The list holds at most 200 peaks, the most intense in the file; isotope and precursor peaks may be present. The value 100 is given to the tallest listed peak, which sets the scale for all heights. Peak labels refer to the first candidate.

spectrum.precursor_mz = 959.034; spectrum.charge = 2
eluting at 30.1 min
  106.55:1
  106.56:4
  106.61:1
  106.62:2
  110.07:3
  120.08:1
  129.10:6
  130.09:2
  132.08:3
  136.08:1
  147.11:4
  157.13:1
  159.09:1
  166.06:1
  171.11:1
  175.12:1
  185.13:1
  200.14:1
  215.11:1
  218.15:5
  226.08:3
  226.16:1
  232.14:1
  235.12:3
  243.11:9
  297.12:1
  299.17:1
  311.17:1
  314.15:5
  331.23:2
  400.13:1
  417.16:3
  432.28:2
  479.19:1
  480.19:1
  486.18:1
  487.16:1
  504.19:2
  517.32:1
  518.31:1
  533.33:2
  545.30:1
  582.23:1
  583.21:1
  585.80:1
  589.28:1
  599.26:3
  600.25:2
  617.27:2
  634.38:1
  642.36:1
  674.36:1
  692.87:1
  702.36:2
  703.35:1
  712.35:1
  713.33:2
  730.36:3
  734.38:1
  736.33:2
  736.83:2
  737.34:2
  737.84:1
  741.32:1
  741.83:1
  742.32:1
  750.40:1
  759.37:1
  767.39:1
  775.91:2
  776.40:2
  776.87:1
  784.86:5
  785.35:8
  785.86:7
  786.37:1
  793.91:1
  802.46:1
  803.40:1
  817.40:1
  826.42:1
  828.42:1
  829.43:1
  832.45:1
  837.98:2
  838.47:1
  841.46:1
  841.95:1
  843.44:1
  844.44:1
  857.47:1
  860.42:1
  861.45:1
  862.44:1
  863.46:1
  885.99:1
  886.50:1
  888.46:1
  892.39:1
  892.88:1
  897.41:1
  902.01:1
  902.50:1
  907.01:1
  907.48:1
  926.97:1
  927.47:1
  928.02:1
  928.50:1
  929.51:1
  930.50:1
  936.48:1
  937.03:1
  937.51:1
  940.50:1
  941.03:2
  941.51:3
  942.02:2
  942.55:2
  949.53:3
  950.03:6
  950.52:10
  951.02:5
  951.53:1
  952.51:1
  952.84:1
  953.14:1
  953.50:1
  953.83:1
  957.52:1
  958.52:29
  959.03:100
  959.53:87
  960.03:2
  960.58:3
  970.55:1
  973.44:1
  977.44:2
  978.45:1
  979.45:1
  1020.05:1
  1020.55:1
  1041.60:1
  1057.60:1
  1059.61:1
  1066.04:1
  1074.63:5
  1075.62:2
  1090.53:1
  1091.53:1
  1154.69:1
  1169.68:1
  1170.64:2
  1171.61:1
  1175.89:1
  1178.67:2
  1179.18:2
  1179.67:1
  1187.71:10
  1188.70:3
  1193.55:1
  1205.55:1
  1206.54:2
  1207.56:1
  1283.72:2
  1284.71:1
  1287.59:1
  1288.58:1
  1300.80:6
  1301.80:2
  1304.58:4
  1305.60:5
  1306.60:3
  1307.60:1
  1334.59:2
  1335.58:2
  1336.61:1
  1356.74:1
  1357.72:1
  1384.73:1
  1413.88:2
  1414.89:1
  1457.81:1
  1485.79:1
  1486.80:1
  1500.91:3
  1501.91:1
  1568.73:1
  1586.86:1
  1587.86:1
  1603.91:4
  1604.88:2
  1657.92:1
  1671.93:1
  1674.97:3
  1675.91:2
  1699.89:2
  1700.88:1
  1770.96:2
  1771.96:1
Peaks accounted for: 129.10 -> y1-18; 130.09 -> y1-17; 147.11 -> y1; 157.13 -> internal LA-28; 185.13 -> internal LA; 200.14 -> y2-18; 215.11 -> a2; 218.15 -> y2; 226.08 -> b2-17; 243.11 -> b2; 297.12 -> b3-17; 314.15 -> b3; 331.23 -> y3; 400.13 -> b4-17; 417.16 -> b4; 432.28 -> y4; 487.16 -> b5-17; 504.19 -> b5; 533.33 -> y5; 585.80 -> b11(2+); 589.28 -> a6; 599.26 -> b6-18; 600.25 -> b6-17; 617.27 -> b6; 634.38 -> y6; 692.87 -> b13(2+); 702.36 -> a7; 712.35 -> b7-18; 713.33 -> b7-17; 730.36 -> b7; 734.38 -> b14-18(2+); 793.91 -> b15(2+); 802.46 -> y15(2+); 826.42 -> b8-17; 837.98 -> y16(2+); 841.46 -> b16-18(2+); 841.95 -> b16-17(2+); 843.44 -> b8; 844.44 -> b8 isotope; 885.99 -> b17(2+); 902.01 -> y17(2+); 950.03 -> p-18(2+); 950.52 -> p-17(2+); 951.02 -> p-17(2+) isotope; 951.53 -> p-17(2+) 2nd isotope; 959.03 -> p(2+); 959.53 -> p(2+) isotope; 960.03 -> p(2+) 2nd isotope; 1057.60 -> y10-17; 1074.63 -> y10; 1187.71 -> y11; 1300.80 -> y12; 1301.80 -> y12 isotope; 1356.74 -> a13; 1384.73 -> b13; 1413.88 -> y13; 1414.89 -> y13 isotope; 1485.79 -> b14; 1486.80 -> b14 isotope; 1500.91 -> y14; 1501.91 -> y14 isotope; 1603.91 -> y15; 1657.92 -> y16-17; 1674.97 -> y16; 1770.96 -> b17; 1771.96 -> b17 isotope
Suggested sequence: NQACSLILNGRITTTLAK, almost certain, 99%
Mods: none
Matched intensity: 61%
Bonds covered: 15 of 17
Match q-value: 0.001
Source protein: Large ribosomal subunit protein bL17 (rplQ, B2UL54)
Protein positions: 23-40
Protein's organism: Akkermansia muciniphila
Precursor neutral mass: 1916.053 Da
Cleavage: one end was not made by the enzyme
Order taken from the database: N9-R11

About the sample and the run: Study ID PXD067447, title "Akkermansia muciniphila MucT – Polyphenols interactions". Organism(s): Akkermansia muciniphila ATCC BAA-835. Conditions of this sample: strain: MucT (ATCC BAA-835); material: cells; medium: basal medium; treatment: vehicle control; time: 21 h. The peptides come from proteins digested with trypsin. The instrument was Orbitrap Exploris 480, and the fragmentation method was HCD.